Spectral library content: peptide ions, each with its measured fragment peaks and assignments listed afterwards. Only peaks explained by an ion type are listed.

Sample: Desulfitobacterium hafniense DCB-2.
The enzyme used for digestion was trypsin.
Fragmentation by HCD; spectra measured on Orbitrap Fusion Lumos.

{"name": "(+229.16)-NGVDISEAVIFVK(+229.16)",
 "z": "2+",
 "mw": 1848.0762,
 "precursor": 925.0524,
 "data": [[120.0817,8,"imm. F"],[157.0983,4,"GV internal"],[230.1720,100,"intact tag"],[288.1210,10,"SEA internal"],[316.2214,5,"a(1)"],[344.2158,28,"b(1)"],[373.2425,8,"a(2)"],[376.2789,56,"y(1)"],[387.1899,9,"SEAV internal"],[401.2380,33,"b(2)"],[472.3119,19,"a(3)"],[475.3479,35,"y(2)"],[500.3068,21,"b(3)"],[598.3082,7,"b(4)-NH3"],[615.3350,96,"b(4)"],[622.4177,46,"y(3)"],[700.4252,7,"a(5)"],[728.4199,42,"b(5)"],[735.5030,32,"y(4)"],[797.4385,8,"b(6)-H2O"],[815.4512,18,"b(6)"],[834.5717,9,"y(5)"],[905.6092,17,"y(6)"],[916.4964,12,"a(7)"],[944.4949,52,"b(7)"],[987.5376,7,"a(8)"],[997.5270,9,"b(8)-H2O"],[998.5051,6,"b(8)-NH3"],[1015.5330,61,"b(8)"],[1034.6512,6,"y(7)"],[1086.6041,7,"a(9)"],[1096.5941,7,"b(9)-H2O"],[1114.6013,57,"b(9)"],[1121.6852,21,"y(8)"],[1227.6881,29,"b(10)"],[1234.7697,12,"y(9)"],[1349.7961,9,"y(10)"],[1374.7611,14,"b(11)"]]}
ID confidence: confident

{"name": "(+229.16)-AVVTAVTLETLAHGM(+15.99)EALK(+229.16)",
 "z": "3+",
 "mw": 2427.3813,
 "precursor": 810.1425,
 "data": [[110.0720,43,"imm. H"],[181.1095,6,"AH-CO internal"],[187.1454,10,"TL-CO internal"],[195.0889,14,"HG internal"],[209.1047,12,"AH internal"],[215.1405,13,"TL internal"],[230.1718,36,"intact tag"],[243.1357,8,"LE internal"],[266.1264,6,"AHG internal"],[273.2143,10,"a(1)"],[301.2096,26,"b(1)"],[326.1734,10,"TLE-H2O internal"],[336.2206,5,"y(4)-H2O++"],[344.1842,11,"TLE internal"],[372.2838,11,"a(2)"],[376.2788,35,"y(1)"],[400.2789,34,"b(2)"],[483.7861,29,"y(7)-CH4SO++"],[489.3640,21,"y(2)"],[499.3481,31,"b(3)"],[515.7853,9,"y(7)++"],[560.4014,29,"y(3)"],[582.3865,6,"b(4)-H2O"],[600.3968,34,"b(4)"],[653.4229,10,"b(5)-H2O"],[671.4344,73,"b(5)"],[689.4453,21,"y(4)"],[742.5085,5,"a(6)"],[770.5036,73,"b(6)"],[772.4828,28,"y(5)-CH4SO"],[788.8082,9,"precursor-CH4SO+++"],[796.9706,5,"b(14)++"],[829.5046,100,"y(6)-CH4SO"],[853.5416,35,"b(7)-H2O"],[871.5520,61,"b(7)"],[893.5042,17,"y(6)"],[966.5640,40,"y(7)-CH4SO"],[966.6283,14,"b(8)-H2O"],[984.6357,12,"b(8)"],[1030.5634,7,"y(7)"],[1037.6021,24,"y(8)-CH4SO"],[1101.6001,6,"y(8)"],[1113.6803,27,"b(9)"],[1150.6873,8,"y(9)-CH4SO"],[1196.7174,18,"b(10)-H2O"],[1214.7274,15,"b(10)"],[1251.7369,5,"y(10)-CH4SO"],[1309.8040,8,"b(11)-H2O"],[1398.8511,10,"b(12)"]]}
ID confidence: confident

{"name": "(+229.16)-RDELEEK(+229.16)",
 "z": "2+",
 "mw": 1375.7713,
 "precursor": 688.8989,
 "data": [[230.1717,64,"intact tag"],[376.2785,22,"y(1)"],[386.2743,19,"b(1)"],[484.2755,10,"b(2)-NH3"],[501.3020,17,"b(2)"],[505.3223,16,"y(2)"],[602.3508,8,"a(3)"],[613.3188,11,"b(3)-NH3"],[630.3450,13,"b(3)"],[634.3660,9,"y(3)"],[679.8934,12,"precursor-H2O++"],[680.3852,100,"precursor-NH3++"],[726.4044,6,"b(4)-NH3"],[747.4501,17,"y(4)"],[844.4795,8,"a(5)"],[855.4468,10,"b(5)-NH3"],[858.4835,5,"y(5)-H2O"],[872.4730,17,"b(5)"],[876.4943,20,"y(5)"],[973.5162,10,"y(6)-H2O"],[984.4891,8,"b(6)-NH3"],[991.5215,31,"y(6)"],[1001.5158,21,"b(6)"]]}
ID confidence: confident

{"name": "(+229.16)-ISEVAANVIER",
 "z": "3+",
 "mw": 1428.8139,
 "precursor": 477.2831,
 "data": [[102.0559,2,"imm. E"],[115.0877,3,"AA-CO internal"],[143.0829,2,"AA internal"],[158.0939,3,"y(1)-NH3"],[175.1206,26,"y(1)"],[186.0891,9,"AN internal"],[186.1255,9,"NV-CO internal"],[214.1207,5,"NV internal"],[215.1412,3,"IE-CO internal"],[230.1724,12,"intact tag"],[243.1363,3,"IE internal"],[257.1270,4,"AAN internal"],[285.1585,5,"ANV internal"],[286.1538,2,"y(2)-H2O"],[287.1378,7,"y(2)-NH3"],[304.1646,12,"y(2)"],[315.2626,6,"a(1)"],[343.2580,13,"b(1)"],[356.1964,2,"VAAN internal"],[400.2231,5,"y(3)-NH3"],[402.2957,2,"a(2)"],[412.2802,5,"b(2)-H2O"],[417.2497,31,"y(3)"],[430.2910,16,"b(2)"],[516.3191,15,"y(4)"],[531.3397,22,"a(3)"],[541.3243,6,"b(3)-H2O"],[559.3347,100,"b(3)"],[613.3363,8,"y(5)-NH3"],[630.3632,26,"y(5)"],[630.4084,11,"a(4)"],[640.3937,2,"b(4)-H2O"],[658.4041,51,"b(4)"],[684.3740,7,"y(6)-NH3"],[701.4006,21,"y(6)"],[701.4466,3,"a(5)"],[729.4417,28,"b(5)"],[755.4119,6,"y(7)-NH3"],[772.4383,13,"y(7)"],[800.4796,8,"b(6)"],[914.5232,5,"b(7)"]]}
ID confidence: confident